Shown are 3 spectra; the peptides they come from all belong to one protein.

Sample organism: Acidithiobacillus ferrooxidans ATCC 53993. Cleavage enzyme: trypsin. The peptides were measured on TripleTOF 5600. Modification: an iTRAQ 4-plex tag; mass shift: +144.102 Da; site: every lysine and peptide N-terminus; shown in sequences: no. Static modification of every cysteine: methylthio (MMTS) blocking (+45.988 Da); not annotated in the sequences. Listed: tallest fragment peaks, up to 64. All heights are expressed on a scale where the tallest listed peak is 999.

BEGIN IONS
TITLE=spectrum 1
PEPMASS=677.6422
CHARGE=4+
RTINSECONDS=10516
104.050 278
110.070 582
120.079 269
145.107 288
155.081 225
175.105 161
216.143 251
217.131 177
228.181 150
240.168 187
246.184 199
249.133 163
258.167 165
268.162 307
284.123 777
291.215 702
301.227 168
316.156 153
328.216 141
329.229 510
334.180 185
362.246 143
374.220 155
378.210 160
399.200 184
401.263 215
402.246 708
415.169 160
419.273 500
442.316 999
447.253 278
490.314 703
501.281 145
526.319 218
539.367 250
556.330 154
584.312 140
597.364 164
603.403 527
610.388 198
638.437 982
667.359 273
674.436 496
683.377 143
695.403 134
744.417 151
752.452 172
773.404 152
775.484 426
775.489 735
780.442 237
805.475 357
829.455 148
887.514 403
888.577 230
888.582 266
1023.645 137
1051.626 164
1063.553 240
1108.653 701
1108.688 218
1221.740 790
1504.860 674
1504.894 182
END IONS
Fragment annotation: 291.22 (y1), 419.27 (y2), 490.31 (y3), 603.40 (y4), 674.44 (y5), 805.48 (y6), 216.14 (b1), 329.23 (b2), 442.32 (b3), 539.37 (b4), 638.44 (b5), 775.49 (b6), 888.58 (b7), 1051.63 (b8), 526.32 (b8 2+), 1108.65 (b9), 1221.74 (b10), 1504.86 (b13), 401.26 (y2-H2O), 402.25 (y2-NH3), 1023.65 (a8), 155.08 (internal-PG), 284.12 (internal-PAD), 667.36 (internal-PVHLYG), 104.05 (M immonium), 110.07 (H immonium)
Top hit: AIIPVHLYGLPADMPGIMALAQK
Match confidence: 0.99

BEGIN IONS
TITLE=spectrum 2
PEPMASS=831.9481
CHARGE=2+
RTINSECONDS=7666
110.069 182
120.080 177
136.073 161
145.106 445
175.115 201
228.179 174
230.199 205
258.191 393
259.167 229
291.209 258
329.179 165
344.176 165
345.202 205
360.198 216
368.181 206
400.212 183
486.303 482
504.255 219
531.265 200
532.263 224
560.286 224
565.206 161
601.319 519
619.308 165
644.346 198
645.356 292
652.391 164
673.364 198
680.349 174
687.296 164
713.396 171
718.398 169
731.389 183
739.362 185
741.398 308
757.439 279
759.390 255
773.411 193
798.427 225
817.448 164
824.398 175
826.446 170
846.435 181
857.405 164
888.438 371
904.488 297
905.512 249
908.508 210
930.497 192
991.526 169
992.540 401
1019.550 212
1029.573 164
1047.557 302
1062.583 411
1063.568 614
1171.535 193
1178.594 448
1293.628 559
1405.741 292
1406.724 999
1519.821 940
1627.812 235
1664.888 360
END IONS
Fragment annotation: 360.20 (y3), 531.27 (y5), 644.35 (y6), 757.44 (y7), 904.49 (y8), 991.53 (y9), 1062.58 (y10), 258.19 (b1), 486.30 (b3), 759.39 (b6), 1019.55 (b8), 741.40 (b6-H2O), 230.20 (a1), 120.08 (F immonium)
Top hit: ILDDASFILGNQGR
Match confidence: 0.99

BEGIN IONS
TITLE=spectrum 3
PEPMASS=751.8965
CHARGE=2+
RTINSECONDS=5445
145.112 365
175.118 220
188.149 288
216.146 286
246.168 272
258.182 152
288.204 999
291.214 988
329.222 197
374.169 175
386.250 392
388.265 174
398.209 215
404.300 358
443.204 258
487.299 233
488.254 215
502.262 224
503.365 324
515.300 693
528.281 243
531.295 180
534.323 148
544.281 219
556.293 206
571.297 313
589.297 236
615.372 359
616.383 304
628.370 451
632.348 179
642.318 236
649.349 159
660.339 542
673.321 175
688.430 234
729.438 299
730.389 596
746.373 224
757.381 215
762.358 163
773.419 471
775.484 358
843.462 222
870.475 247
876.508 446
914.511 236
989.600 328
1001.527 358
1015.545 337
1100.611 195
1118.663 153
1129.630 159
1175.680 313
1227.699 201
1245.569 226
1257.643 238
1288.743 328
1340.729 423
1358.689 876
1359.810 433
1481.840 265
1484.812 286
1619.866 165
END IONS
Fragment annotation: 175.12 (y1), 288.20 (y2), 730.39 (y6), 843.46 (y7), 914.51 (y8), 1015.55 (y9), 1257.64 (y11), 488.25 (b3), 589.30 (b4), 660.34 (b5), 773.42 (b6), 870.48 (b7), 1001.53 (b8), 556.29 (y10-H2O 2+), 571.30 (b4-H2O), 642.32 (b5-H2O), 632.35 (a5)
Top hit: TQNTAIPMVDLR
Match confidence: 0.99

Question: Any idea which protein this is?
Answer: UDP-N-acetyl-3-dehydro-alpha-D-glucosamine 3-aminotranferase (gnnB, B7JA35).

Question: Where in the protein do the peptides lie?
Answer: TQNTAIPMVDLR (2-13), ILDDASFILGNQGR (30-43), AIIPVHLYGLPADMPGIMALAQK (131-153).

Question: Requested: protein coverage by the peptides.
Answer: 13% of the sequence (49 out of 369 residues).